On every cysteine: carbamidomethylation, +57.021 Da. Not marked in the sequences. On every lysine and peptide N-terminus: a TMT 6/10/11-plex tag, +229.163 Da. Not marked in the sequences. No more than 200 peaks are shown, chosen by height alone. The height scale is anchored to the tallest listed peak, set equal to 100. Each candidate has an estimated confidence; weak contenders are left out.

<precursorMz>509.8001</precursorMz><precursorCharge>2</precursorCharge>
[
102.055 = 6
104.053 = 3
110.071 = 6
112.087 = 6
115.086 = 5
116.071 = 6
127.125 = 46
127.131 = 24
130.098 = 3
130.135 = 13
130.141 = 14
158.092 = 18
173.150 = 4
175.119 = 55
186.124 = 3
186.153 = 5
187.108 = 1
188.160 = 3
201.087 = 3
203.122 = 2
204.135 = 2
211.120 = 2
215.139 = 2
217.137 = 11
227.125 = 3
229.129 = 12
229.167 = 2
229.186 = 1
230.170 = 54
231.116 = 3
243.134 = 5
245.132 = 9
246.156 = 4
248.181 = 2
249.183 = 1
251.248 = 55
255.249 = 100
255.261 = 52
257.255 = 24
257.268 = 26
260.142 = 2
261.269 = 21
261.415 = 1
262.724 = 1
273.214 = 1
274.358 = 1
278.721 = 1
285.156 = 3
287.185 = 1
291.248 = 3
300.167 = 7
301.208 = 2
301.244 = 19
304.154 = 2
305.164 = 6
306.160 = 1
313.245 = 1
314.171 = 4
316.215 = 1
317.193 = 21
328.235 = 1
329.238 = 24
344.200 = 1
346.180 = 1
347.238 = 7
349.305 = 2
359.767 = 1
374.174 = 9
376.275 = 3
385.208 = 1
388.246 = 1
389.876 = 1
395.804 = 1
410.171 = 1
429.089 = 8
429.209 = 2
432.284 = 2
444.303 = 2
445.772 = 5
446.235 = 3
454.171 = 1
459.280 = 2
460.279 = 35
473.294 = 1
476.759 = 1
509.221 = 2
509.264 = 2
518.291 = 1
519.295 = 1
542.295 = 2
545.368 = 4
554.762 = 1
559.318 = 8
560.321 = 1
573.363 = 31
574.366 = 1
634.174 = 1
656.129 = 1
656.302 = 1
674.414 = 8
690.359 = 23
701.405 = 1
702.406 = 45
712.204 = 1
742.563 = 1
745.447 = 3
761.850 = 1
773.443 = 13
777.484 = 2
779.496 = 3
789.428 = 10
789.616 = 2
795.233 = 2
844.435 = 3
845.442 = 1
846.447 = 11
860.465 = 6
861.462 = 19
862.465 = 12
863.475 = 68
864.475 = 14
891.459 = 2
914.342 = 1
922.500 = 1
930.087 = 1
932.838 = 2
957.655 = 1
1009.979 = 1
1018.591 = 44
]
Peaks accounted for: 175.119 [y1+], 246.156 [y2+], 317.193 [y3+], 446.235 [y4+], 559.318 [y5+], 690.359 [y6+], 329.238 [b1+], 460.279 [b2+], 573.363 [b3+], 702.406 [b4+], 773.443 [b5+], 158.092 [y1-NH3+], 229.129 [y2-NH3+], 300.167 [y3-NH3+], 429.209 [y4-NH3+], 542.295 [y5-NH3+], 301.244 [a1+], 432.284 [a2+], 545.368 [a3+], 674.414 [a4+], 745.447 [a5+], 1018.591 [precursor+], 314.171 [LEA internal], 374.174 [MLE internal], 385.208 [LEAA internal], 102.055 [immonium E], 104.053 [immonium M], 112.087 [immonium R-NH3], 230.170 [intact tag], 127.125 [reporter], 127.131 [reporter], 130.135 [reporter], 130.141 [reporter], 560.321 [y5+ isotope], 574.366 [b3+ isotope]
Ranking:
1. VMLEAAR, probability 99%
Calculated monoisotopic mass: 1017.5844 Da; Bonds covered: 6 of 6; Source protein: Aldehyde dehydrogenase 9 family, member A1a, tandem duplicate 2 (A0A3Q2CWT6); Taxon: Cyprinodon variegatus

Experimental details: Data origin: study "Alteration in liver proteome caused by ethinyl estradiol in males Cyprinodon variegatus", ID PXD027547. The sample comes from Cyprinodon variegatus. Experimental condition: run type: fraction series; material: liver; sex: male; TMT mix: 5 ethinyl estradiol 100 ng/L pools and 5 solvent control (DMSO) pools; time: 7 days exposure. Digestion of the proteins employed trypsin. Acquisition was done on LTQ Orbitrap Elite.